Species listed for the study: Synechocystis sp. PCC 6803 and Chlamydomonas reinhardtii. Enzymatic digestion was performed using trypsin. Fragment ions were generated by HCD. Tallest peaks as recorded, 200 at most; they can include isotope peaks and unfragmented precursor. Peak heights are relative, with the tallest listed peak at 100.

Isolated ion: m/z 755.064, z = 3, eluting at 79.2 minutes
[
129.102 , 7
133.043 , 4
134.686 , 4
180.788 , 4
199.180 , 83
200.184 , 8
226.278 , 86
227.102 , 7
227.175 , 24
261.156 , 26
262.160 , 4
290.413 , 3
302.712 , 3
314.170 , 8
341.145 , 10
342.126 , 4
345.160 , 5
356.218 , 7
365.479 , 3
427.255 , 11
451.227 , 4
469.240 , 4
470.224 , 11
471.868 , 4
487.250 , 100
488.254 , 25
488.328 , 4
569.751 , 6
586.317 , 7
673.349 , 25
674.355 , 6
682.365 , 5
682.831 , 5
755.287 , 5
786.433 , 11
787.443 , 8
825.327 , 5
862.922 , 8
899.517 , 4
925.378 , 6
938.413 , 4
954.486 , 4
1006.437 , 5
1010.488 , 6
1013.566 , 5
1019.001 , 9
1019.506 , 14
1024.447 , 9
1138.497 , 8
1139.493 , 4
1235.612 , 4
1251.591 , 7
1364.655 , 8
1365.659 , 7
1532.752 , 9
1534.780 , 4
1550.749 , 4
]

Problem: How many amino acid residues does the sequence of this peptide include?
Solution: Residues: 20.

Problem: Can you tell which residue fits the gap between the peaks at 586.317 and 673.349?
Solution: The gap comes to 87.032. The residue that fits is serine (S), residue mass 87.032.

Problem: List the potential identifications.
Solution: LIEALC(+57.02)AEHNVNLISVPENK
Assignment confidence: 0.99

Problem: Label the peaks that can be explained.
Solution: y1-H2O 129.102; immonium C(cam) 133.043; a2 199.180; a2 isotope 200.184; internal PE 227.102; b2 227.175; y2 261.156; y2 isotope 262.160; internal IEA 314.170; internal PEN 341.145; internal ALC(+57.02) 345.160; b3 356.218; b4 427.255; y4-H2O 469.240; y4-NH3 470.224; y4 487.250; y4 isotope 488.254; y5 586.317; y6 673.349; y6 isotope 674.355; y12^2+ 682.365; b12^2+ 682.831; y7 786.433; y7 isotope 787.443; y8 899.517; y17^2+ 954.486; y18-NH3^2+ 1010.488; y9 1013.566; y18^2+ 1019.001; b9-H2O 1019.506; b12 1364.655; b12 isotope 1365.659

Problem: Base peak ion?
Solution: The peak at m/z 487.250 is the ion y4, which here means the last 4 residues (PENK), charge 1+.

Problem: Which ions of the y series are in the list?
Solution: y2, y4, y5, y6, y7, y8, y9, y12, y17 and y18.

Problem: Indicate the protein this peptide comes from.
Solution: 40S ribosomal protein S12 (CHLRE_04g214503v5, A8J9T0, Chlamydomonas reinhardtii), residues 73 to 92.